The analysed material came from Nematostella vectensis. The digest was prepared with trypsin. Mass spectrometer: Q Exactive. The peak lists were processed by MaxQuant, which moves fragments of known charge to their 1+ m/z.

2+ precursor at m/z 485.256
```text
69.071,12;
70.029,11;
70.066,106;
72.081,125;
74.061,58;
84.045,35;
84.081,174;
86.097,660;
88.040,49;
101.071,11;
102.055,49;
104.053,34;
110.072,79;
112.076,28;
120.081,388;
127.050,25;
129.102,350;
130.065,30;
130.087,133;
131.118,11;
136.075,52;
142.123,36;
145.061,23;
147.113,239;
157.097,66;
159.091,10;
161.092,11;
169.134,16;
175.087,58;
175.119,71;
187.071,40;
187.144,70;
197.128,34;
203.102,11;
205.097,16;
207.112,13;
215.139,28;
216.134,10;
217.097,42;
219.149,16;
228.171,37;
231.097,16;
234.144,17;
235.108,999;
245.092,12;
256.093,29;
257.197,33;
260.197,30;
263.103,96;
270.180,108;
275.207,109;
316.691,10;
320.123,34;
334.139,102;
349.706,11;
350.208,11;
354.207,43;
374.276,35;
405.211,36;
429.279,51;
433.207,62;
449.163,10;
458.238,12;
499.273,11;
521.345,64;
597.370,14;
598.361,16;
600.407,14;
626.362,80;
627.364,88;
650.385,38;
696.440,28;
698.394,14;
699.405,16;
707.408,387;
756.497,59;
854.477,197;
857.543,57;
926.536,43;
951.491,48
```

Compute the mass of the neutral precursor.
Take the m/z, subtract 1.00728, multiply what remains by 2, and you get 968.497 Da.

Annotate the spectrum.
[(147.113, "y1"), (275.207, "y2"), (374.276, "y3"), (521.345, "y4"), (650.385, "y5"), (707.408, "y6"), (354.207, "y6^2+"), (854.477, "y7"), (263.103, "b2"), (320.123, "b3"), (449.163, "b4"), (129.102, "y1-18"), (130.087, "y1-17"), (257.197, "y2-18"), (316.691, "y5-18^2+"), (245.092, "b2-18"), (88.040, "a1"), (235.108, "a2"), (187.071, "int GE"), (205.097, "int FG"), (228.171, "int VK"), (334.139, "int FGE"), (433.207, "int GEFV"), (72.081, "V immonium"), (84.045, "E-18 immonium"), (84.081, "K-17 immonium"), (102.055, "E immonium"), (120.081, "F immonium")]

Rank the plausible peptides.
* DFGEFVKK	secure

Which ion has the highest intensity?
m/z 235.108 corresponds to a2, i.e. the first 2 residues (DF), charge 1+, minus CO.

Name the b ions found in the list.
b2, b3 and b4.

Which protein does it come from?
Uncharacterized protein (NEMVEDRAFT_v1g206654, A7S4F2), residues 39 to 46.

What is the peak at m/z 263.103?
m/z 263.103 = b2; the first 2 residues (DF), charge 1+.